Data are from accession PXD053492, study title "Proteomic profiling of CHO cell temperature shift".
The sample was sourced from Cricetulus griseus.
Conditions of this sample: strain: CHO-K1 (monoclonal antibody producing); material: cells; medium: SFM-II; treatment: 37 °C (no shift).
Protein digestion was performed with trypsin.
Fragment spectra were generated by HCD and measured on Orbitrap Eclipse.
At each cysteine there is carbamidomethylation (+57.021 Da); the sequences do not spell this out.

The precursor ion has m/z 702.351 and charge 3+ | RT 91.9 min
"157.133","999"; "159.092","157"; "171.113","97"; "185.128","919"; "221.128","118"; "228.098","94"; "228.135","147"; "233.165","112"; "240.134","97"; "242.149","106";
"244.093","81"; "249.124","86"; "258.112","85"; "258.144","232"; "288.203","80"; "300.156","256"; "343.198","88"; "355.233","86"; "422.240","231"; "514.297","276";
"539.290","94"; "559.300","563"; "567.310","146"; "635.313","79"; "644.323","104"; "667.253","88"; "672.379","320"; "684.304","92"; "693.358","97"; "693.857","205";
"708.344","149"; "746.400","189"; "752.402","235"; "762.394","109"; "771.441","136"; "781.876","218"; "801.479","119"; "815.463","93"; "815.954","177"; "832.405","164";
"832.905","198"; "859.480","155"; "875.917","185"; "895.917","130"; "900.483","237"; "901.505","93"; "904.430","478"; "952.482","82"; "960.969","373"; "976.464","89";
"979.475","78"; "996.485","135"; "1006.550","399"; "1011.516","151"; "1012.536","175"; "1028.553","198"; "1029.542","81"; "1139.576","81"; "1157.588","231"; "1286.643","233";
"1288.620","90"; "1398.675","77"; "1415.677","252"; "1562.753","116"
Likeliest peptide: LALGSTFEEEQEVIHFQK, probability 99%
Molecular formula: C95H145N23O31 | Calculated mass: 2104.0477 Da | Intensity explained: 63% | Cleavages seen: 15 of 17 | Neutral mass: 2104.031 Da
Peaks accounted for:
422.240 → y3 +FQK
559.300 → y4 +H
672.379 → y5 +I
771.441 → y6 +V
900.483 → y7 +E
1028.553 → y8 +Q
1157.588 → y9 +E
1286.643 → y10 +E
1415.677 → y11 +E
708.344 → y11^2+
1562.753 → y12 +F
781.876 → y12^2+
832.405 → y13^2+ +T
875.917 → y14^2+ +S
904.430 → y15^2+ +G
960.969 → y16^2+ +L
996.485 → y17^2+ +A
185.128 → b2 +LA
355.233 → b4 +LG
258.144 → y2-NH3
1011.516 → y8-NH3
1139.576 → y9-H2O
635.313 → y10-NH3^2+
1398.675 → y11-NH3
895.917 → y15-NH3^2+
157.133 → a2
171.113 → internal LG
221.128 → internal TF-CO
242.149 → internal ALG
249.124 → internal TF
832.905 → y13^2+ isotope